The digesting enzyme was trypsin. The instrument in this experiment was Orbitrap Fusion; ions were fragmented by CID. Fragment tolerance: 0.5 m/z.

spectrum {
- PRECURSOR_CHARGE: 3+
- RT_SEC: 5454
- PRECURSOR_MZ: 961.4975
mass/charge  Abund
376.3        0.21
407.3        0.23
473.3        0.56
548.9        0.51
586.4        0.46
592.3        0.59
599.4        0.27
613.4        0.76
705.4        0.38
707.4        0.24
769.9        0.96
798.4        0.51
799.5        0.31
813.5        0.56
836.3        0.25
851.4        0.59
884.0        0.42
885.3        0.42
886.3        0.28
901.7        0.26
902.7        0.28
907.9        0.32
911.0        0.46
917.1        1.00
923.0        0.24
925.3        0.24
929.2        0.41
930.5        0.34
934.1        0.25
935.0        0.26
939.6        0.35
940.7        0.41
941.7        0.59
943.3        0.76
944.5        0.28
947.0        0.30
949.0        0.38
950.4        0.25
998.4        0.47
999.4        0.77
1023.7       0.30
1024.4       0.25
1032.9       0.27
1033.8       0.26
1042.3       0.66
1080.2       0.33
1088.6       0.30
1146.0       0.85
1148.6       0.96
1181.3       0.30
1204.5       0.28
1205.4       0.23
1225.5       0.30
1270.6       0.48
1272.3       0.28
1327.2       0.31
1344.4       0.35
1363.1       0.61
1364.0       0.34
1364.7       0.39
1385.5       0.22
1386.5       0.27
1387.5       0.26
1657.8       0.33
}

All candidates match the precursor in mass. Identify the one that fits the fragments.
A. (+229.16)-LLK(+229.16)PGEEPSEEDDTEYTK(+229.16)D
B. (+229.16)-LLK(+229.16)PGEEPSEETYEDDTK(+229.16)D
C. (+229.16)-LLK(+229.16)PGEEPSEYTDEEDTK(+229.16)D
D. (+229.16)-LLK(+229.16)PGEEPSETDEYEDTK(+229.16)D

The answer is C.

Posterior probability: 0.99
Peak identities: y3 +TK(+229.16)D (592.3), y4 +D (707.4), y5 +E (836.3), y8 +TDE (1181.3), y9 +Y (1344.4), y12 +PSE (1657.8), y18 2+ (1270.6), b3 +(+229.16)-LLK(+229.16) (813.5), b3 2+ (407.3), b6 2+ +PGE (548.9), b7 +E (1225.5), b7 2+ (613.4), b9 2+ +PS (705.4), b10 2+ +E (769.9), b11 2+ +Y (851.4), b15 2+ (1088.6), b16 2+ +D (1146.0)